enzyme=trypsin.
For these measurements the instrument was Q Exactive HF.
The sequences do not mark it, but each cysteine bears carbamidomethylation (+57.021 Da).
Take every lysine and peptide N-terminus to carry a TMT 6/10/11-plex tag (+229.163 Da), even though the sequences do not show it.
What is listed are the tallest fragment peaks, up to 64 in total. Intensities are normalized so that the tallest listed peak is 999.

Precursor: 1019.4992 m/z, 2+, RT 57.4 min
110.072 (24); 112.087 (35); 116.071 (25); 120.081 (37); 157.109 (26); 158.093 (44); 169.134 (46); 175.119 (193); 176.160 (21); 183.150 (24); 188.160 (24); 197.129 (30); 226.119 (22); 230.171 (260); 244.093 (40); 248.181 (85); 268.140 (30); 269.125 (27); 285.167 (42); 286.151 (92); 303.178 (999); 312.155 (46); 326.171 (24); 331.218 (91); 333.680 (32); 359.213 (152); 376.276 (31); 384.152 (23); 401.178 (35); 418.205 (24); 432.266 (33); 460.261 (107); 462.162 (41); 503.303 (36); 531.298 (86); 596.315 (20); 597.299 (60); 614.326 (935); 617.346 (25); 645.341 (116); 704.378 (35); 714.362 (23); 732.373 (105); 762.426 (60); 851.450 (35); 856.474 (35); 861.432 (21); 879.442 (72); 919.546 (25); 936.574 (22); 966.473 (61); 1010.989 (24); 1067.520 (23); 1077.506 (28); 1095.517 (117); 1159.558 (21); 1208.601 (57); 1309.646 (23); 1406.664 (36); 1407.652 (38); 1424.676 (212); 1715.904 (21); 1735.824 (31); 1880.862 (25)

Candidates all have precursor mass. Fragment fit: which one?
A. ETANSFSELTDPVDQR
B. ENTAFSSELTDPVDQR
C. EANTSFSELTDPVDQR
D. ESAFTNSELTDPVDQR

Candidate A, ETANSFSELTDPVDQR.

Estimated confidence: 99%
What each peak is: y1 175.119 | y2 303.178 | y3 418.205 | y5 614.326 | y10 1159.558 | b1 359.213 | b2 460.261 | b3 531.298 | b4 645.341 | b5 732.373 | b6 879.442 | b7 966.473 | b8 1095.517 | b9 1208.601 | b10 1309.646 | b11 1424.676 | b14 1735.824 | y1-H2O 157.109 | y1-NH3 158.093 | y2-H2O 285.167 | y2-NH3 286.151 | y3-NH3 401.178 | y5-H2O 596.315 | y5-NH3 597.299 | b5-H2O 714.362 | b6-H2O 861.432 | b8-H2O 1077.506 | b11-H2O 1406.664 | b11-NH3 1407.652 | a1 331.218 | a2 432.266 | a3 503.303 | a4 617.346 | a5 704.378 | a6 851.450 | a8 1067.520 | precursor-NH3 2+ 1010.989 | internal-PV-CO 169.134 | internal-PV 197.129 | internal-DQ 244.093 | internal-DPV 312.155 | immonium R-NH3 112.087 | immonium F 120.081 | whole tag 230.171